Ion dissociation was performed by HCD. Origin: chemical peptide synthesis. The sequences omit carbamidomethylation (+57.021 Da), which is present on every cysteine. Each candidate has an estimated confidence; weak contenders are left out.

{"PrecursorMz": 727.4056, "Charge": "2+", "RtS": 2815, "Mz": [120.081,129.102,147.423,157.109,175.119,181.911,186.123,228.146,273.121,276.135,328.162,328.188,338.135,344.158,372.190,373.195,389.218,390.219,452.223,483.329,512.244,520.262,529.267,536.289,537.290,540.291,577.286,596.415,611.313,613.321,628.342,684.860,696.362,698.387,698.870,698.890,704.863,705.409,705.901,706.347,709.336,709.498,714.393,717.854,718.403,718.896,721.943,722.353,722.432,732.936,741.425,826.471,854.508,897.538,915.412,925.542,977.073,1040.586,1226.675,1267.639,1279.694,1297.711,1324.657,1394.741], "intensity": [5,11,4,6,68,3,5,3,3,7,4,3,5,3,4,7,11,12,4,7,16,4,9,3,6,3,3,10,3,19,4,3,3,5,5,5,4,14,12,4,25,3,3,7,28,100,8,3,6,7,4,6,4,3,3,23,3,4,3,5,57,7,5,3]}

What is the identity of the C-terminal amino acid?
Arginine (R)

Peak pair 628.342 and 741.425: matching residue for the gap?
The peaks are 113.083 apart, matching leucine or isoleucine (L/I) with residue mass 113.084.

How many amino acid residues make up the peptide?
Length: 12 residues.

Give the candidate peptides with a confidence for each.
RAWWILVPAADR
Match confidence: 99%

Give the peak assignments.
157.11 = y1-H2O, 175.12 = y1, 228.15 = b2, 273.12 = y2-NH3, 344.16 = y3-NH3, 512.24 = y5-NH3, 529.27 = y5, 611.31 = y6-NH3, 628.34 = y6, 696.36 = b5-NH3, 718.40 = p-H2O²⁺, 718.90 = p-NH3²⁺, 741.43 = y7, 826.47 = b6, 854.51 = y8, 925.54 = b7, 1040.59 = y9, 1226.68 = y10, 1279.69 = b11, 1297.71 = y11

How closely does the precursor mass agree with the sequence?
-1.6 ppm, based on a calculated m/z of 727.4068.